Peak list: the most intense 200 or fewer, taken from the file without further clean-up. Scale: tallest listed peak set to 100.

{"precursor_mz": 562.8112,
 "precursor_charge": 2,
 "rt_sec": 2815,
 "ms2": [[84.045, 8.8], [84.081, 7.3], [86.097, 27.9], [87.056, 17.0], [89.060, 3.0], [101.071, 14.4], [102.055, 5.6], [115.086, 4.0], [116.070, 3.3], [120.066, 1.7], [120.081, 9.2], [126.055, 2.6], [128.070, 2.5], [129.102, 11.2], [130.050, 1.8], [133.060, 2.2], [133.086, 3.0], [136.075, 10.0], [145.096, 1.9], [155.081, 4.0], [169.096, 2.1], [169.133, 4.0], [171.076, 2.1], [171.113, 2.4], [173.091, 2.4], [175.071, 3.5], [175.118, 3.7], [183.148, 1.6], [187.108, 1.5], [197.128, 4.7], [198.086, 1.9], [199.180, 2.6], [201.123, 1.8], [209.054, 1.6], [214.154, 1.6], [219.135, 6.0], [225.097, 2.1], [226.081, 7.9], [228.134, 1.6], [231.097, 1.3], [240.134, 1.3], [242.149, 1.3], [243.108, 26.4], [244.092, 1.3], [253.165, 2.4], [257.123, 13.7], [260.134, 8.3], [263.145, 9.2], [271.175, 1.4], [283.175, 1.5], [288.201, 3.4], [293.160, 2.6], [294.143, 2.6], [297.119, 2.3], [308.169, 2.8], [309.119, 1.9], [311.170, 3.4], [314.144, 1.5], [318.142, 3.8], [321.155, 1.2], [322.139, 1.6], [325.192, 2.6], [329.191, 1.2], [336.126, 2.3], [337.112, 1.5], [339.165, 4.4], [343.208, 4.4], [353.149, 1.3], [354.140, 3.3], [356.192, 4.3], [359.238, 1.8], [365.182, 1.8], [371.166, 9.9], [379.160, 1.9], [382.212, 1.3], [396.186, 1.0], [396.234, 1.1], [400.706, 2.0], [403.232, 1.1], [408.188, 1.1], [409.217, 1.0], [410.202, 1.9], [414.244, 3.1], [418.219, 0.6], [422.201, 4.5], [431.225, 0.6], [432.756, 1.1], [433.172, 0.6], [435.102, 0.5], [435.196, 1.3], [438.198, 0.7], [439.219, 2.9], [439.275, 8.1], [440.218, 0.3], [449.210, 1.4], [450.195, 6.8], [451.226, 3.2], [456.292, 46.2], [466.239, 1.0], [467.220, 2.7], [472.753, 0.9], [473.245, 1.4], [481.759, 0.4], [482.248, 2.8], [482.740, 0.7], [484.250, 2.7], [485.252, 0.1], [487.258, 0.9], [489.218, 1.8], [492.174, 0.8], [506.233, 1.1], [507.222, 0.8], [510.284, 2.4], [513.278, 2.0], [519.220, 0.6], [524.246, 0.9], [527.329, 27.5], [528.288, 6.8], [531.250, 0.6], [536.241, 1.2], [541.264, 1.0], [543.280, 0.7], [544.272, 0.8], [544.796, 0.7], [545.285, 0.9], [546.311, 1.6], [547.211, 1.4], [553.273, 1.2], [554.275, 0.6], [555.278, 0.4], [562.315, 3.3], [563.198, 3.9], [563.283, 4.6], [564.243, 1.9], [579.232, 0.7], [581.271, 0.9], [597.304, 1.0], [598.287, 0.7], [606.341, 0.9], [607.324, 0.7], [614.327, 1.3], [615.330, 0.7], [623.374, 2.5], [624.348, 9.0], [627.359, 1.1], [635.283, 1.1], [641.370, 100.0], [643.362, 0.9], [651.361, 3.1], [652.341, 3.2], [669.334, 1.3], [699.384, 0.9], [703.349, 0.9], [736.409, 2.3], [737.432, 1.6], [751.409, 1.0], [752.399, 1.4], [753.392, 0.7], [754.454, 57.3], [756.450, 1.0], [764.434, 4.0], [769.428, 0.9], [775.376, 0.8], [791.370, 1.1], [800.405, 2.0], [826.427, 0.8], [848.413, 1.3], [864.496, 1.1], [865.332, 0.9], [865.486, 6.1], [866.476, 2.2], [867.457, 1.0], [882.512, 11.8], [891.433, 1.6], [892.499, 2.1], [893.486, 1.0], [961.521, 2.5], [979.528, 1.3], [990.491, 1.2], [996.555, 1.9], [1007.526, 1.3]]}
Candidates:
1. GANQLNAPARL (prob. 0.99)
Modified residues: none; Molecular formula: C47H81N17O15; Monoisotopic mass: 1123.6098 Da; Precursor mass error: -1.7 ppm; Share of listed intensity explained: 55%; Bonds covered: 8 of 10; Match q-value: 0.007; Protein: Ameloblastin (AMBN, Q9NP70); Position in protein: 247-257; Protein's organism: Homo sapiens
Identified fragments: 288.20: y2 +RL, 359.24: y3 +A, 456.29: y4 +P, 527.33: y5 +A, 641.37: y6 +N, 754.45: y7 +L, 882.51: y8 +Q, 996.56: y9 +N, 243.11: b3 +GAN, 371.17: b4 +Q, 484.25: b5 +L, 598.29: b6 +N, 669.33: b7 +A, 271.18: y2-NH3, 624.35: y6-NH3, 737.43: y7-NH3, 865.49: y8-NH3, 979.53: y9-NH3, 225.10: b3-H2O, 226.08: b3-NH3, 354.14: b4-NH3, 466.24: b5-H2O, 467.22: b5-NH3, 581.27: b6-NH3, 101.07: a2, 169.10: AP internal, 214.15: QL-CO internal, 228.13: LN internal, 240.13: APA internal, 242.15: QL internal, 314.14: ANQ internal, 356.19: NQL internal, 396.23: APAR internal, 84.05: imm Q-NH3, 86.10: imm L/I, 87.06: imm N, 485.25: b5 13C

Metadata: The sample analysed here came from Homo sapiens. Experimental condition: material: tooth enamel (archaeological remains). Keep in mind that nobody digested this sample with a protease before measuring it. The spectra were recorded on Q Exactive.